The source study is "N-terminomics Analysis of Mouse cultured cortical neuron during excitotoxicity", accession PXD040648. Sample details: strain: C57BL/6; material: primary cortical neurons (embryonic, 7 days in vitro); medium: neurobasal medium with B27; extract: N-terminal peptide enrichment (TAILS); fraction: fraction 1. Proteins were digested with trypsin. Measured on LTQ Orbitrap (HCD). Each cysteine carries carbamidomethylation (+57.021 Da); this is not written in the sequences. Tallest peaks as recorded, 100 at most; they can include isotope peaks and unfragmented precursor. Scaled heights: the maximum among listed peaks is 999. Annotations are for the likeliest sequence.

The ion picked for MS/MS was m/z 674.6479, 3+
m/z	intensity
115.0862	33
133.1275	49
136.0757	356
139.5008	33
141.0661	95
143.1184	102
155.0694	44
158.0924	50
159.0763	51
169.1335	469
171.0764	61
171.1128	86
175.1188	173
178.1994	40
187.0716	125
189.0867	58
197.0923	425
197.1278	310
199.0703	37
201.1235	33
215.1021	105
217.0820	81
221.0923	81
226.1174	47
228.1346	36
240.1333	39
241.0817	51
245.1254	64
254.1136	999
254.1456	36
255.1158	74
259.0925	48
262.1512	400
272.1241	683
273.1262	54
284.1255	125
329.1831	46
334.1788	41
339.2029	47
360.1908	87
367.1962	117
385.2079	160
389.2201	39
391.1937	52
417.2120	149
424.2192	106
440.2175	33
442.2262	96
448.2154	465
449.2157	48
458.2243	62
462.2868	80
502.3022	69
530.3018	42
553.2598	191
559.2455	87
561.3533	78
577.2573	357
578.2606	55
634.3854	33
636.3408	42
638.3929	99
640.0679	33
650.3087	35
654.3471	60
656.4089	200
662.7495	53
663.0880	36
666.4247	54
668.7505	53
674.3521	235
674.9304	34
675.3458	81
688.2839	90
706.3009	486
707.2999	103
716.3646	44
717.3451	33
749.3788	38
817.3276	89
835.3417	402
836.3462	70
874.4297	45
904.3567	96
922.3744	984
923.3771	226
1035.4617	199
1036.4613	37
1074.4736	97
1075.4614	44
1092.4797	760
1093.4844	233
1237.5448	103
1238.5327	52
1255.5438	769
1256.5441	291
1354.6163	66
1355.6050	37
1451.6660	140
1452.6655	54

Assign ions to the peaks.
136.0757 → Imm-Y
141.0661 → internal TG-H2O
143.1184 → internal GL-CO
158.0924 → y1-NH3
159.0763 → internal TG
169.1335 → internal PV-CO
171.1128 → internal GL
175.1188 → y1
187.0716 → internal GE
189.0867 → internal SE-CO
197.0923 → b2-H2O
197.1278 → internal PV
199.0703 → internal SE-H2O
201.1235 → internal LS
215.1021 → b2
217.0820 → internal SE
221.0923 → internal YG
228.1346 → internal GLG
241.0817 → internal EE-H2O
245.1254 → y2-NH3
254.1136 → b3-H2O
255.1158 → b3-H2O isotope
259.0925 → internal EE
262.1512 → y2
272.1241 → b3
273.1262 → b3 isotope
284.1255 → internal GEP
329.1831 → internal TGLG
334.1788 → internal YGL
360.1908 → internal PVY
367.1962 → b4-H2O
385.2079 → b4
391.1937 → y3
417.2120 → internal PVYG
424.2192 → b5-H2O
442.2262 → b5
448.2154 → y4
449.2157 → y4 isotope
553.2598 → b6-H2O
559.2455 → y5-H2O
577.2573 → y5
578.2606 → y5 isotope
650.3087 → b7-H2O
688.2839 → y6-H2O
706.3009 → y6
707.2999 → y6 isotope
749.3788 → b8-H2O
817.3276 → y7-H2O
835.3417 → y7
836.3462 → y7 isotope
904.3567 → y8-H2O
922.3744 → y8
923.3771 → y8 isotope
1035.4617 → y9
1036.4613 → y9 isotope
1074.4736 → y10-H2O
1075.4614 → y10-NH3
1092.4797 → y10
1093.4844 → y10 isotope
1255.5438 → y11
1256.5441 → y11 isotope
1354.6163 → y12
1451.6660 → y13
1452.6655 → y13 isotope

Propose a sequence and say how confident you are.
[Acetyl]-ATGLGEPVYGLSEEEGESR, 0.99

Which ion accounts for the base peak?
m/z 254.1136: b3-H2O, the first 3 residues (ATG), charge 1+ after loss of water.

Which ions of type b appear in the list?
b2, b3, b4 and b5.

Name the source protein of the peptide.
E3 ubiquitin-protein ligase NEDD4-like (Nedd4l, A0A494BAG2), residues 2 to 20.